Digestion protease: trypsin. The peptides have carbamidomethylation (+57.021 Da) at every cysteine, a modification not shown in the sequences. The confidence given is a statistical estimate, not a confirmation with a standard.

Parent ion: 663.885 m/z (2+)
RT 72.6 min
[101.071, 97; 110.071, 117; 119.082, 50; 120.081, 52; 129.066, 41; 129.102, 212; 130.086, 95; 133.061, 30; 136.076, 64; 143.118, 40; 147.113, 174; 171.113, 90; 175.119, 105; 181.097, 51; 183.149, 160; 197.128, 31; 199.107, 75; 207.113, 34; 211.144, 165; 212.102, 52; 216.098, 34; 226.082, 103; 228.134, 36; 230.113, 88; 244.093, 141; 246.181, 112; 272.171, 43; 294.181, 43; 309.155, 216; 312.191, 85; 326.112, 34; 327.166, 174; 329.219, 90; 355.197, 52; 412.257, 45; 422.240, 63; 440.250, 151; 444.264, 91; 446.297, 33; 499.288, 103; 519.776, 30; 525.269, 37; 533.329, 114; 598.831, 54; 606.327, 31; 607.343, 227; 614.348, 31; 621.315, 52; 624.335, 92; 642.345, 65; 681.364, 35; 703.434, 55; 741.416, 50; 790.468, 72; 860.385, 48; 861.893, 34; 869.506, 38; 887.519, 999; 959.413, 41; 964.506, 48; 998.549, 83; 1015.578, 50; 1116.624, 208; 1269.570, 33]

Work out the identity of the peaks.
- 101.07: immonium Q
- 129.10: y1-H2O
- 130.09: y1-NH3
- 143.12: internal-GI-CO
- 147.11: y1
- 171.11: internal-GI
- 181.10: internal-PT-H2O
- 183.15: a2
- 199.11: internal-PT
- 211.14: b2
- 212.10: internal-TQ-H2O
- 230.11: internal-TQ
- 246.18: y2
- 294.18: b3-H2O
- 309.16: internal-PTQ-H2O
- 312.19: b3
- 327.17: internal-PTQ
- 355.20: internal-PSGI
- 412.26: a4
- 422.24: b4-H2O
- 440.25: b4
- 444.26: y9(2+)
- 446.30: y4
- 499.29: y10-H2O(2+)
- 533.33: y5
- 598.83: y12-NH3(2+)
- 606.33: b6-H2O
- 607.34: y12(2+)
- 624.34: b6
- 703.43: y7
- 790.47: y8
- 869.51: y9-H2O
- 887.52: y9
- 964.51: b10-H2O
- 998.55: y10-NH3
- 1015.58: y10
- 1116.62: y11

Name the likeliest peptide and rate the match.
1) LPTQPSGISTVVK [0.99]